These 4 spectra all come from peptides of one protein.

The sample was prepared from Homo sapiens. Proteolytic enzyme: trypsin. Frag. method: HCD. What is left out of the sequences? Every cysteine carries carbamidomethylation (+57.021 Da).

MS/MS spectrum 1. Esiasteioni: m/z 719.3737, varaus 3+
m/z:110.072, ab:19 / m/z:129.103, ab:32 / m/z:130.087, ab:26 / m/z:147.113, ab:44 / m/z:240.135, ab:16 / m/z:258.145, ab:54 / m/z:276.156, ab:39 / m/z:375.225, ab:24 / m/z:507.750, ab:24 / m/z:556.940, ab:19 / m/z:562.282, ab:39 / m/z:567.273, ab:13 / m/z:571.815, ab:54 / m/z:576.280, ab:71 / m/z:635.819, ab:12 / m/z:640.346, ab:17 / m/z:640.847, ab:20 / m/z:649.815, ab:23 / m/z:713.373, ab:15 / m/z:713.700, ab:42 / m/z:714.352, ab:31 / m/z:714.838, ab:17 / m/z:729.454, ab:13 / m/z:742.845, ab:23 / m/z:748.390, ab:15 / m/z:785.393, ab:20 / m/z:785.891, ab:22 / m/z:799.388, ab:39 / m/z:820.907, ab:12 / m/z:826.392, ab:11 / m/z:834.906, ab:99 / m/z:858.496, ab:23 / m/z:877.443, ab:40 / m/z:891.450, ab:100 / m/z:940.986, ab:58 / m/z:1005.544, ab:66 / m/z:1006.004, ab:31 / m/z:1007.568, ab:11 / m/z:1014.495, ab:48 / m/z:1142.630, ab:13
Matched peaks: 147.113 = y1; 276.156 = y2; 375.225 = y3; 729.454 = y7; 858.496 = y8; 1142.630 = y10; 571.815 = y10^2; 640.346 = y11^2; 748.390 = b5; 877.443 = b6; 1014.495 = b7; 507.750 = b7^2; 576.280 = b8^2; 649.815 = b9^2; 742.845 = b11^2; 799.388 = b12^2; 834.906 = b13^2; 891.450 = b14^2; 940.986 = b15^2; 129.103 = y1-H2O; 130.087 = y1-NH3; 258.145 = y2-H2O; 567.273 = b8-H2O^2; 826.392 = b13-NH3^2; 713.373 = prec-H2O^3; 713.700 = prec-NH3^3; 110.072 = H immonium; 640.847 = y11^2 M+1
Possible identities:
- NRYWKEHHFEGIALVEK - 99%

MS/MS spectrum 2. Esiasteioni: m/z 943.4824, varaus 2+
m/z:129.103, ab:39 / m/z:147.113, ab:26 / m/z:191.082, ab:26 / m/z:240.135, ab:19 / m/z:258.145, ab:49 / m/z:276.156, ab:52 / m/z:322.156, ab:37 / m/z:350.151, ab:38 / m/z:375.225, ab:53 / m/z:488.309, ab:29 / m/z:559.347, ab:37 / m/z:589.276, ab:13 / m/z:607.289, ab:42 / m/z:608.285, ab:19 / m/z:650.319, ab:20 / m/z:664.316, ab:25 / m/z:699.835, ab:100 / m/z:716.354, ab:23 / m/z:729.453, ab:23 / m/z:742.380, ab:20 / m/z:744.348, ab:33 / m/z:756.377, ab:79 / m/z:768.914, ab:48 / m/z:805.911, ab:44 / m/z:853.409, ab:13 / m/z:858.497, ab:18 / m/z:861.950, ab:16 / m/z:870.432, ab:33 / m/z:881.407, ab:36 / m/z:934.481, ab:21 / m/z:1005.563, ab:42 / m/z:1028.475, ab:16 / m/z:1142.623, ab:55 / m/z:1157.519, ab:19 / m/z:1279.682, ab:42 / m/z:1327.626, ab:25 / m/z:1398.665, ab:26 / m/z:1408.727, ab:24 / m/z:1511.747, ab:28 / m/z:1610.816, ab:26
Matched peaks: 147.113 = y1; 276.156 = y2; 375.225 = y3; 488.309 = y4; 559.347 = y5; 729.453 = y7; 858.497 = y8; 1005.563 = y9; 1142.623 = y10; 1279.682 = y11; 1408.727 = y12; 768.914 = y13^2; 861.950 = y14^2; 350.151 = b2; 607.289 = b4; 744.348 = b5; 881.407 = b6; 1028.475 = b7; 1157.519 = b8; 1327.626 = b10; 664.316 = b10^2; 1398.665 = b11; 699.835 = b11^2; 1511.747 = b12; 756.377 = b12^2; 1610.816 = b13; 805.911 = b13^2; 870.432 = b14^2; 129.103 = y1-H2O; 258.145 = y2-H2O; 589.276 = b4-H2O; 322.156 = a2; 716.354 = a5; 853.409 = a6; 934.481 = prec-H2O^2
Possible identities:
- YWKEHHFEGIALVEK - 99%

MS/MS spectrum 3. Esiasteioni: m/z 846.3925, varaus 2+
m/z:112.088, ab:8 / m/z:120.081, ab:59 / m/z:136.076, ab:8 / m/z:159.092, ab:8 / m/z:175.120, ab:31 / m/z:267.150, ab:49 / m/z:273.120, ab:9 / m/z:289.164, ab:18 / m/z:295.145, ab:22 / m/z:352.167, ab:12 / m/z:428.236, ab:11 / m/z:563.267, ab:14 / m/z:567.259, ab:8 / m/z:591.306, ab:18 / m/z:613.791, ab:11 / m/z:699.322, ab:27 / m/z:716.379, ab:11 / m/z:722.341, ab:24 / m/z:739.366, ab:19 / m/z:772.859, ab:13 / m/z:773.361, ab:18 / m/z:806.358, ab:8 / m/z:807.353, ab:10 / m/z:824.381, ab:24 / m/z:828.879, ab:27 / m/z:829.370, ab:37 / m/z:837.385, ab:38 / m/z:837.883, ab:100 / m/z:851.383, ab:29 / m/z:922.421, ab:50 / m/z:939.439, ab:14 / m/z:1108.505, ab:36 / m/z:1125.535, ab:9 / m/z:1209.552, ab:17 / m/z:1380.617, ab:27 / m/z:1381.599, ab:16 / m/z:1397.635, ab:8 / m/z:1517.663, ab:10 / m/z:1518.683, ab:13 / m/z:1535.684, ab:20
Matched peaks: 175.120 = y1; 289.164 = y2; 739.366 = y5; 939.439 = y7; 1125.535 = y8; 563.267 = y8^2; 613.791 = y9^2; 1397.635 = y11; 699.322 = y11^2; 772.859 = y12^2; 295.145 = b2; 352.167 = b3; 567.259 = b5; 824.381 = b7; 1517.663 = b12; 428.236 = y3-NH3; 591.306 = y4-NH3; 722.341 = y5-NH3; 851.383 = y6-NH3; 922.421 = y7-NH3; 1108.505 = y8-NH3; 1209.552 = y9-NH3; 1380.617 = y11-NH3; 806.358 = b7-H2O; 807.353 = b7-NH3; 267.150 = a2; 837.385 = prec-H2O^2; 837.883 = prec-NH3^2; 273.120 = internal-GNT; 112.088 = R-NH3 immonium; 120.081 = F immonium; 136.076 = Y immonium; 159.092 = W immonium; 773.361 = y12^2 M+1
Possible identities:
- FFGNTWAEMYRNR - 99%

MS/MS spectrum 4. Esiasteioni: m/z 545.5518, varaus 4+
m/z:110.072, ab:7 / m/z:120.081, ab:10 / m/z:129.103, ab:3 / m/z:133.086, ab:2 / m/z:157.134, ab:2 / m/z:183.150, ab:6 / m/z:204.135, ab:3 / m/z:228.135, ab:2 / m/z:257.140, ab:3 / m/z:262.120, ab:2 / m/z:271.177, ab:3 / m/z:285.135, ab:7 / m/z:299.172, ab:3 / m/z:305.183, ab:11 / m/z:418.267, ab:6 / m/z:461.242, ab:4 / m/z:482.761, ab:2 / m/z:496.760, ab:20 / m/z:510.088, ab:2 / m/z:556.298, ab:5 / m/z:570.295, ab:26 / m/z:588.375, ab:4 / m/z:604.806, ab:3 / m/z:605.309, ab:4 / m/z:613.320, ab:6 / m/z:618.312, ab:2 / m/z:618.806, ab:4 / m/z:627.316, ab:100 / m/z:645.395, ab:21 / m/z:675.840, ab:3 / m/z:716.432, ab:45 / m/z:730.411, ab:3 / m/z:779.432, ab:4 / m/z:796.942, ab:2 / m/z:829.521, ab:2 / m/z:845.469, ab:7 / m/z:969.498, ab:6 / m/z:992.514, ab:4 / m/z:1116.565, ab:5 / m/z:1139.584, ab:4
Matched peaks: 204.135 = y2; 305.183 = y3; 418.267 = y4; 588.375 = y6; 645.395 = y7; 716.432 = y8; 829.521 = y9; 285.135 = b2; 461.242 = b7^2; 992.514 = b8; 496.760 = b8^2; 1139.584 = b9; 570.295 = b9^2; 627.316 = b10^2; 675.840 = b11^2; 129.103 = y1-H2O; 618.312 = b10-H2O^2; 618.806 = b10-NH3^2; 257.140 = a2; 228.135 = internal-GGL; 262.120 = internal-FN; 299.172 = internal-LAGG; 110.072 = H immonium; 120.081 = F immonium
Possible identities:
- HFGLRFYAFNPLAGGLLTGK - 99%

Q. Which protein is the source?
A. Aldo-keto reductase family 7 member A3 (AKR7A3, O95154).

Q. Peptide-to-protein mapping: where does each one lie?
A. HFGLRFYAFNPLAGGLLTGK (189-208), FFGNTWAEMYRNR (223-235), NRYWKEHHFEGIALVEK (234-250), YWKEHHFEGIALVEK (236-250).

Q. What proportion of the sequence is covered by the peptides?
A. Residue count: 48 covered of 331 total (15%).